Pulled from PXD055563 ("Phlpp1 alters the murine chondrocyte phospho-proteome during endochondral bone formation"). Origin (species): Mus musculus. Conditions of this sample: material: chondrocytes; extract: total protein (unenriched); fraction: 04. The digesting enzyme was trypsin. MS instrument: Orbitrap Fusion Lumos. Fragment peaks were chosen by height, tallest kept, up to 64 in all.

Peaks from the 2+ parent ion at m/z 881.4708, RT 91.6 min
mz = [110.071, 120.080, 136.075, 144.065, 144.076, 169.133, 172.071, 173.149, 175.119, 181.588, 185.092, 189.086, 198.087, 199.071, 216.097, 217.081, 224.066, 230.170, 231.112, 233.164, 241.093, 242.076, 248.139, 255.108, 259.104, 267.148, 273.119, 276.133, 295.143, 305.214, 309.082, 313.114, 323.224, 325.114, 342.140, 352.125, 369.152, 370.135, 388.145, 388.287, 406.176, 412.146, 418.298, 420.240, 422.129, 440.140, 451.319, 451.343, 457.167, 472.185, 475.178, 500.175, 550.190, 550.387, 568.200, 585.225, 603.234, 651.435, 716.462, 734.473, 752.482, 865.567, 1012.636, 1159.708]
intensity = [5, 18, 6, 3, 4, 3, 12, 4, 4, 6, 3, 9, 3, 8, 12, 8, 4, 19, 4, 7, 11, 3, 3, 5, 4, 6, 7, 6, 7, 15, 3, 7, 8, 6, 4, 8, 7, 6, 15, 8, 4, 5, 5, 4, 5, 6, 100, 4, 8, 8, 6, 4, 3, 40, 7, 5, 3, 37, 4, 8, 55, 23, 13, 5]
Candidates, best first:
1. DTNGSQFFITTVK(tmtpro) [99%]
Modified residues: a TMTpro tag on K13 | Calculated mass: 1760.9270 Da | Mass error: +0.1 ppm | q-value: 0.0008 | Observed mass: 1760.927 Da
Peak annotations: 451.319 -> y1, 752.482 -> y4, 550.387 -> y2, 651.435 -> y3, 865.567 -> y5, 120.080 -> F immonium, 305.214 -> whole tag, 388.145 -> b4, 1012.636 -> y6, 216.097 -> int. TN, 172.071 -> int. NG, 241.093 -> int. NGS-H2O, 189.086 -> a2, 457.167 -> b5-H2O, 217.081 -> b2, 199.071 -> b2-H2O, 734.473 -> y4-H2O, 313.114 -> b3-H2O, 273.119 -> int. TNG, 295.143 -> int. FF, 475.178 -> b5, 370.135 -> b4-H2O, 276.133 -> int. QF, 267.148 -> int. FF-CO, 1159.708 -> y7, 255.108 -> int. TNG-H2O, 585.225 -> b6-H2O, 259.104 -> int. NGS, 144.076 -> int. NG-CO, 198.087 -> int. TN-H2O, 248.139 -> int. QF-CO, 603.234 -> b6